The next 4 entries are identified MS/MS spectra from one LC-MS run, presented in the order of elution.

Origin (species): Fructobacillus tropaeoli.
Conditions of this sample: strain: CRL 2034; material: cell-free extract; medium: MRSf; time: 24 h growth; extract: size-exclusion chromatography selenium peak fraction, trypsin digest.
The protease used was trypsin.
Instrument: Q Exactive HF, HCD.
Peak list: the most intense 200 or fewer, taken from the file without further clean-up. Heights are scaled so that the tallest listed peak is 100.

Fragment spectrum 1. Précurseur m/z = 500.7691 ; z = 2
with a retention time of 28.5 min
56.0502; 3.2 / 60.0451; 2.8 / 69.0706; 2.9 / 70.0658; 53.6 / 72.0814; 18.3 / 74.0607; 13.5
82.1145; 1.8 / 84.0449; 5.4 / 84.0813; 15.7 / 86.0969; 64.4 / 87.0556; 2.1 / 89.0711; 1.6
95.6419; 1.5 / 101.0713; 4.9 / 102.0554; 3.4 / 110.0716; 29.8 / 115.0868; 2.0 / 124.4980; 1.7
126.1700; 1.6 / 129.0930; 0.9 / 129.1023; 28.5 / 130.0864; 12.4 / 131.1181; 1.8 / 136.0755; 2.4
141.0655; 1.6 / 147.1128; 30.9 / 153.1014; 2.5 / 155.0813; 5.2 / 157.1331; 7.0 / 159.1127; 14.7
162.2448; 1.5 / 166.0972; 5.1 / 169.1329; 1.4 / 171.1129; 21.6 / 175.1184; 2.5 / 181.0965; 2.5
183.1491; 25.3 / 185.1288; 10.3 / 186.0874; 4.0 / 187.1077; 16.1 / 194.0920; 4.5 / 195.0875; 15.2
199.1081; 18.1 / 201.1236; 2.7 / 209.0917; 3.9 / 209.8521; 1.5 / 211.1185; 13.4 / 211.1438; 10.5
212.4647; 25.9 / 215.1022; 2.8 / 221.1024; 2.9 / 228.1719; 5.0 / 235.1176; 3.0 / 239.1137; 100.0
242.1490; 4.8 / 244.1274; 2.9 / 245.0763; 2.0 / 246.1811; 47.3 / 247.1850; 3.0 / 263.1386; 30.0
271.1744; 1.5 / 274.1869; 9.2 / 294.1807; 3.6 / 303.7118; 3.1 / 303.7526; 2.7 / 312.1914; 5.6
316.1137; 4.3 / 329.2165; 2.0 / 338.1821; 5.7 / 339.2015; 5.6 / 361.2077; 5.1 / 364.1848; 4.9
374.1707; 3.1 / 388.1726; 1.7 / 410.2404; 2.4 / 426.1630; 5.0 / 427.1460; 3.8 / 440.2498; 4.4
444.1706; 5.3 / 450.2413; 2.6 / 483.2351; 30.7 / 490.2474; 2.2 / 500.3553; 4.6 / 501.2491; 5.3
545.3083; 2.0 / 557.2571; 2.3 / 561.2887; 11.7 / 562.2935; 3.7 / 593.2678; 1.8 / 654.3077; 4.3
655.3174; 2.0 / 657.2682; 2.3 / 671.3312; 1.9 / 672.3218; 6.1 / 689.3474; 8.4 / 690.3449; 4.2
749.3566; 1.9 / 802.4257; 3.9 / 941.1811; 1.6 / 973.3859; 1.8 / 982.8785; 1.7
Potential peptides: {"TPIQAEDVK": "almost certain"}
Modified residues: none
Organism: Fructobacillus tropaeoli
Measured neutral mass: 999.524 Da
Annotated peaks: 70.0658 imm P, 72.0814 imm V, 74.0607 a1, 84.0449 imm E-H2O, 84.0813 imm K-NH3, 86.0969 imm L/I, 101.0713 imm Q, 102.0554 imm E, 129.1023 y1-H2O, 130.0864 y1-NH3, 147.1128 y1, 171.1129 a2, 181.0965 b2-H2O, 199.1081 b2, 228.1719 y2-H2O, 246.1811 y2, 247.1850 y2 iso1, 294.1807 b3-H2O, 312.1914 b3, 316.1137 int AED, 339.2015 int PIQ, 361.2077 y3, 410.2404 int PIQA, 440.2498 b4, 444.1706 int QAED, 450.2413 y8++, 490.2474 y4, 561.2887 y5, 562.2935 y5 iso1, 654.3077 int PIQAED, 671.3312 y6-H2O, 672.3218 y6-NH3, 689.3474 y6, 690.3449 y6 iso1, 802.4257 y7

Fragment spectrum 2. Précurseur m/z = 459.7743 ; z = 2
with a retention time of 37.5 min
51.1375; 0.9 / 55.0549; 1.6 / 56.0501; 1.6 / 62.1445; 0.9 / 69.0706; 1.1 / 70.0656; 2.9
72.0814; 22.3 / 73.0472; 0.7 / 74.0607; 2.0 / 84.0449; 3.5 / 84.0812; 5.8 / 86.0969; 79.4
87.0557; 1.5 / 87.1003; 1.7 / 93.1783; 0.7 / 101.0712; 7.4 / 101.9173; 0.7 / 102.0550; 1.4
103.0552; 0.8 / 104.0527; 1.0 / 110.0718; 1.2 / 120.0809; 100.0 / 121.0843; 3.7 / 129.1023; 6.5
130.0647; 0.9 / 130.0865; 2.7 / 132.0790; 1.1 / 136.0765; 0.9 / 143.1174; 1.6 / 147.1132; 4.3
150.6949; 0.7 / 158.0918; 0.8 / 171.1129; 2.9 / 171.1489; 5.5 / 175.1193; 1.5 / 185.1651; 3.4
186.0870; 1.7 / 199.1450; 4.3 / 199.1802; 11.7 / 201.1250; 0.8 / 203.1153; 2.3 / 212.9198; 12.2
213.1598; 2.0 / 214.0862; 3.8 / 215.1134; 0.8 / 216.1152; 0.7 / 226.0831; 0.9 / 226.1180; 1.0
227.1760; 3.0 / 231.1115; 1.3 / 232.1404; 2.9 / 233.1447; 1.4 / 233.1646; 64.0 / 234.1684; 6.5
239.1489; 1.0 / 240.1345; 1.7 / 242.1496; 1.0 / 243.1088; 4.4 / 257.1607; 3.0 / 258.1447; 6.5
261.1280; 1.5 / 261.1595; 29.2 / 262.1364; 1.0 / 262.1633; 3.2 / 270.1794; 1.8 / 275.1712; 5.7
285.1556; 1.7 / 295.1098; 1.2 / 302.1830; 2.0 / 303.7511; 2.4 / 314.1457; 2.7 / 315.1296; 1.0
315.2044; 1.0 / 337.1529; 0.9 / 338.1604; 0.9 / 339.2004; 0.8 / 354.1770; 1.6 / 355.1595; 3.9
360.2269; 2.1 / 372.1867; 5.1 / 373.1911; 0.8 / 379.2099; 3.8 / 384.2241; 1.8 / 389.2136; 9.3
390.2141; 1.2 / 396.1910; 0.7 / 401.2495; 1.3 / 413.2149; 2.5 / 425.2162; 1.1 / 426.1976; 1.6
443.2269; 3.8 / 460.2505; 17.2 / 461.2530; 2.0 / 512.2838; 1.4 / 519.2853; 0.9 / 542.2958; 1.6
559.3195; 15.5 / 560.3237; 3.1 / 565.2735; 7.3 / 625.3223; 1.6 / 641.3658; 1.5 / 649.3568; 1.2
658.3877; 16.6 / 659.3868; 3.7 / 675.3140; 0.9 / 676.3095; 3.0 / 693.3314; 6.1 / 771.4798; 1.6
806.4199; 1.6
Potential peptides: {"FLVVANQK": "almost certain"}
Modified residues: none
Measured neutral mass: 917.534 Da
Annotated peaks: 72.0814 imm V, 84.0449 imm Q-NH3, 84.0812 imm K-NH3, 86.0969 imm L/I, 87.0557 imm N, 87.1003 imm L/I iso1, 101.0712 imm Q, 120.0809 imm F, 121.0843 imm F iso1, 129.1023 y1-H2O, 130.0865 y1-NH3, 143.1174 int VA-CO, 147.1132 y1, 158.0918 int AN-CO, 171.1129 int VA, 171.1489 int VV-CO, 185.1651 int LV-CO, 186.0870 int AN, 199.1450 int VV, 213.1598 int LV, 215.1134 int NQ-CO, 233.1646 a2, 234.1684 a2 iso1, 243.1088 int NQ, 257.1607 y2-H2O, 258.1447 y2-NH3, 261.1595 b2, 262.1633 b2 iso1, 270.1794 int VVA, 275.1712 y2, 285.1556 int VAN, 314.1457 int ANQ, 360.2269 b3, 372.1867 y3-NH3, 373.1911 y3-NH3 iso1, 384.2241 int VVAN, 389.2136 y3, 390.2141 y3 iso1, 413.2149 int VANQ, 443.2269 y4-NH3, 542.2958 y5-NH3, 559.3195 y5, 560.3237 y5 iso1, 641.3658 y6-NH3, 658.3877 y6, 659.3868 y6 iso1
Further peaks fit a co-eluting peptide: ILQGEFGR (2+), giving 175.1193 y1, 227.1760 b2, 232.1404 y2, 379.2099 y3, 565.2735 y5, 693.3314 y6, 806.4199 y7

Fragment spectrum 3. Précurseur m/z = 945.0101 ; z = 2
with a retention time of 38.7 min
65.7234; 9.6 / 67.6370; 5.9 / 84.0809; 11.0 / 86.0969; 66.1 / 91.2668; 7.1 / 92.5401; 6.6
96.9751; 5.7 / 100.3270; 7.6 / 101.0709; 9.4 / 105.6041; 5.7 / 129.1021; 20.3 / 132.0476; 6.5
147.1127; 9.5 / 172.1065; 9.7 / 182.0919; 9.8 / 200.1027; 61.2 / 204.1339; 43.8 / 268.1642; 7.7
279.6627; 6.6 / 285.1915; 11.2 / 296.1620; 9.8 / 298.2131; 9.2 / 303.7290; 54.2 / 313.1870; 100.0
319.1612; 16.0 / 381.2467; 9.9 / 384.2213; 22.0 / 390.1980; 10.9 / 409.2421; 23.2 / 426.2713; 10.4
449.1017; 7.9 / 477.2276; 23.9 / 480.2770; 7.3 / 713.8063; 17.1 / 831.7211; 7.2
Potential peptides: {"QAIIAQASKPYQISADGK": "highly likely"}
Modified residues: none
Organism: Fructobacillus tropaeoli
Measured neutral mass: 1888.006 Da
Annotated peaks: 84.0809 imm K-NH3, 86.0969 imm L/I, 101.0709 a1, 129.1021 y1-H2O, 147.1127 y1, 172.1065 a2, 182.0919 b2-H2O, 200.1027 b2, 204.1339 y2, 285.1915 a3, 296.1620 b3-NH3, 298.2131 int AII, 313.1870 b3, 319.1612 y3, 384.2213 int IAQA, 390.1980 y4, 409.2421 b4-NH3, 426.2713 b4, 477.2276 y5, 480.2770 b5-NH3

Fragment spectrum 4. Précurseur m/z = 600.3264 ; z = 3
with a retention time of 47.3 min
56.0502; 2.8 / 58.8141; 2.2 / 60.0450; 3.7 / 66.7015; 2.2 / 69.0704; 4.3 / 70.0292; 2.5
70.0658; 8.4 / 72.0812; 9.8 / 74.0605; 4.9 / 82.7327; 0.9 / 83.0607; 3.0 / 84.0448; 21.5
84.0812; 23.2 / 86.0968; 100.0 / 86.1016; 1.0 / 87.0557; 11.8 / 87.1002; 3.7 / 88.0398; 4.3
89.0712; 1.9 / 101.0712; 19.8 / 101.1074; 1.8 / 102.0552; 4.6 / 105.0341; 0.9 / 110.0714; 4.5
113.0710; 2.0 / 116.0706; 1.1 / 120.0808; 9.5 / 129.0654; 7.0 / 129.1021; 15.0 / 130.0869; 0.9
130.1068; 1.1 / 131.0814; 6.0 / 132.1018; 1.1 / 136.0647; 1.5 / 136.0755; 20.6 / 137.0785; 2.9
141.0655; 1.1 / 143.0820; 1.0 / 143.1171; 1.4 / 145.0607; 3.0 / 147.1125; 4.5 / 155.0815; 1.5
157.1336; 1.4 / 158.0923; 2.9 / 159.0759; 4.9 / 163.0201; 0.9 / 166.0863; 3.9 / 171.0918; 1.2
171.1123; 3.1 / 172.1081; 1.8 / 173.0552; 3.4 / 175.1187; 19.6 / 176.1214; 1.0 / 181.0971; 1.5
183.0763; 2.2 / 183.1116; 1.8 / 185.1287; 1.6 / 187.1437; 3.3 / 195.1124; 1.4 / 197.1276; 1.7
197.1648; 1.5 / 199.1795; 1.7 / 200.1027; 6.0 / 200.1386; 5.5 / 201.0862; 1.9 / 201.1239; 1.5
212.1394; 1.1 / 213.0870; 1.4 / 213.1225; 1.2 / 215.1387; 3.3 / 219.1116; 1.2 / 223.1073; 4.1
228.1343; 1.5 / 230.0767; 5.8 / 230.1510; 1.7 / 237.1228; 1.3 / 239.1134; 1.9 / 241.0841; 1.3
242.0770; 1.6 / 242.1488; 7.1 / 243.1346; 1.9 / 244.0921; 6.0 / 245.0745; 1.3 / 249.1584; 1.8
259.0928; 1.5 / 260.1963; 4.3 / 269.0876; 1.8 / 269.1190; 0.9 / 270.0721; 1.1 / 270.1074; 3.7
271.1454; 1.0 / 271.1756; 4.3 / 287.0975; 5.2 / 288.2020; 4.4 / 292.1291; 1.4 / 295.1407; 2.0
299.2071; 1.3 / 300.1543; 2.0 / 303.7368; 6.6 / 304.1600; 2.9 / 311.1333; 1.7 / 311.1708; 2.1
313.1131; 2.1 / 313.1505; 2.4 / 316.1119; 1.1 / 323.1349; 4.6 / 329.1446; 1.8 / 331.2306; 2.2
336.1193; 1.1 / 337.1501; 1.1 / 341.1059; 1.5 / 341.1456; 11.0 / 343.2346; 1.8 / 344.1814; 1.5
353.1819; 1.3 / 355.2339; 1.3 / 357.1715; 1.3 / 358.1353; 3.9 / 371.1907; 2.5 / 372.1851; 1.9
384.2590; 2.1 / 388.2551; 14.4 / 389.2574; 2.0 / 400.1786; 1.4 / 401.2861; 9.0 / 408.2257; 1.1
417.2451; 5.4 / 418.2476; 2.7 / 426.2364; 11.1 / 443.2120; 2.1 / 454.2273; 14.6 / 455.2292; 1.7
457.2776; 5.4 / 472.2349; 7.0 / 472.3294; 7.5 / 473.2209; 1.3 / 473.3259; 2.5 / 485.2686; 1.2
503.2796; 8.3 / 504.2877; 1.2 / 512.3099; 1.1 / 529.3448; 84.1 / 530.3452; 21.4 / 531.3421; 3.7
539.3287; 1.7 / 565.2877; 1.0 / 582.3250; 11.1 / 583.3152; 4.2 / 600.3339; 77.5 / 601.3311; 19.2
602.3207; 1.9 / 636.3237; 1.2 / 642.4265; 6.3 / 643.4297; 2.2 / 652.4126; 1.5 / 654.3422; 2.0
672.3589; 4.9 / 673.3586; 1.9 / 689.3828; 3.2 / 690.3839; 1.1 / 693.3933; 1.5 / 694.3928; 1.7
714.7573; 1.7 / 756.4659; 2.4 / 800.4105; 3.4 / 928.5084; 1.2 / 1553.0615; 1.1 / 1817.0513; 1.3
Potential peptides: {"KTLEEAQAGDNIGALLR": "almost certain"}
Modified residues: none
Organism: Fructobacillus tropaeoli
Measured neutral mass: 1797.957 Da
Annotated peaks: 74.0605 imm T, 84.0448 imm E-H2O, 84.0812 imm K-NH3, 86.0968 imm L/I, 87.0557 imm N, 87.1002 imm L/I iso1, 88.0398 imm D, 101.0712 imm Q, 101.1074 a1, 102.0552 imm E, 158.0923 y1-NH3, 175.1187 y1, 176.1214 y1 iso1, 212.1394 b2-H2O, 213.1225 b2-NH3, 230.1510 b2, 242.1488 int IGA, 244.0921 int AGD, 271.1756 y2-NH3, 287.0975 int GDN, 288.2020 y2, 311.1333 int EAQ-H2O, 329.1446 int EAQ, 343.2346 b3, 344.1814 int TLE, 355.2339 int IGAL, 358.1353 int AGDN, 384.2590 y3-NH3, 400.1786 int EAQA, 401.2861 y3, 443.2120 int LEEA, 472.3294 y4, 473.2209 int TLEE, 512.3099 y5-NH3, 529.3448 y5, 530.3452 y5 iso1, 583.3152 b5-H2O, 642.4265 y6, 643.4297 y6 iso1, 654.3422 b6-H2O, 672.3589 b6, 673.3586 b6 iso1, 756.4659 y7, 800.4105 b7, 928.5084 y9